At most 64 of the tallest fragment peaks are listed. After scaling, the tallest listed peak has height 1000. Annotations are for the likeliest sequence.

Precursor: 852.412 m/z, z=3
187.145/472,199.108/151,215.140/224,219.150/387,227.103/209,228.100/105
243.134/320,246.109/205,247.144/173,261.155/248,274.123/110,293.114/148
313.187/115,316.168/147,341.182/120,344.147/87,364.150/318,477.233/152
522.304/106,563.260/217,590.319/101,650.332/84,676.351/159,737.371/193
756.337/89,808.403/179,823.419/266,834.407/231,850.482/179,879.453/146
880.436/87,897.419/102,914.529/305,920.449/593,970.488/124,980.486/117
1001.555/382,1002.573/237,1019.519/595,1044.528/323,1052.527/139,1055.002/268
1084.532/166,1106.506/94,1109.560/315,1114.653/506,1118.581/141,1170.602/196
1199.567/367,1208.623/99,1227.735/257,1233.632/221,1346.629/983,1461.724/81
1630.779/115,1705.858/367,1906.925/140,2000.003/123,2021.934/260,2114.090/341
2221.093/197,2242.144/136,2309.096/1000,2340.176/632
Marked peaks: 522.304 y(4), 850.482 y(7), 1052.527 y(9), 1208.623 y(11), 1630.779 y(15), 897.419 y(16)(2+), 1906.925 y(17), 2021.934 y(18), 1055.002 y(19)(2+), 2309.096 y(21), 247.144 b(2), 1109.560 b(10), 316.168 b(3)-H2O, 219.150 a(2)
Top candidate: FVSISDLYSPTDVGSDSQIFISR and a sodium ion in place of a proton (+21.982 Da), position not fixed by the fragments - very likely, 90%
Taxon: Danio rerio

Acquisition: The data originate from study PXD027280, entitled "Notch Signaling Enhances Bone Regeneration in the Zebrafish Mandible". The sample material stems from Danio rerio. Sample conditions: material: regenerating mandible tissue. Protease: trypsin. Acquisition instrument: Q Exactive HF. Fragment peaks have been charge-reduced to 1+ wherever their charge could be determined.